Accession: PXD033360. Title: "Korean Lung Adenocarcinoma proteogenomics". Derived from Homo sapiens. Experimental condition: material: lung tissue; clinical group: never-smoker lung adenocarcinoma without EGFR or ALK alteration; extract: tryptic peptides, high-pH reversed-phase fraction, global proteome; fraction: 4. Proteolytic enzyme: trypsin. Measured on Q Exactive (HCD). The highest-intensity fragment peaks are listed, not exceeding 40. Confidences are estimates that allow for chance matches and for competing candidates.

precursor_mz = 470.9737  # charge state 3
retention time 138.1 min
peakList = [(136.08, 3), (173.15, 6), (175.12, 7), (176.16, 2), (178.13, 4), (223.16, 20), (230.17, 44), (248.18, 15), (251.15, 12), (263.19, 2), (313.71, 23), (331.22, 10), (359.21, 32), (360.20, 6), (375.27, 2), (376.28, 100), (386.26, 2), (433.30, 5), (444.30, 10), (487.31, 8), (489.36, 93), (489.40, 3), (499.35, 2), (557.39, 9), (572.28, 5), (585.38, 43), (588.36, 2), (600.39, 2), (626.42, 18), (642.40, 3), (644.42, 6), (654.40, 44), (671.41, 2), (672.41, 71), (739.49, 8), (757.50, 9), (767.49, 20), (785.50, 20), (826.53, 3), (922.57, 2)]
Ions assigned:
376.28,y1
489.36,y2
626.42,y3
313.71,y3(2+)
826.53,y5
359.21,b1
585.38,b3
672.41,b4
785.50,b5
654.40,b4-H2O
767.49,b5-H2O
331.22,a1
444.30,a2
557.39,a3
644.42,a4
757.50,a5
223.16,int(LH-CO)
251.15,int(LH)
230.17,tag ion
Peptide candidates:
1. [TMT6plex]-ELISLHIK[TMT6plex] - 0.99
Calculated monoisotopic mass: 1409.9012 Da
Mass error: -1.4 ppm
Backbone bonds with an ion: 6 of 7
Observed mass: 1409.899 Da
Residues the ladder does not order: none